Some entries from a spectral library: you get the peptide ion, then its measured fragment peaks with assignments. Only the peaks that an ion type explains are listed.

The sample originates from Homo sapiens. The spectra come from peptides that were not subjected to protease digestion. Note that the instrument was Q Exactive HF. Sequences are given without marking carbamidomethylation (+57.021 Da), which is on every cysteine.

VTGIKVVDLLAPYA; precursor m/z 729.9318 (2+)
136.076 33 imm Y
173.129 5 a_2
201.124 14 b_2
240.135 6 b_3-H2O
253.118 17 y_2
332.161 5 y_3-H2O
350.171 100 y_3
413.240 12 int DLLA
421.208 12 y_4
598.392 6 b_6
812.489 6 b_8
925.571 25 b_9
1038.652 11 b_10
1091.689 8 b_11-H2O
1109.693 59 b_11
Reliability: very high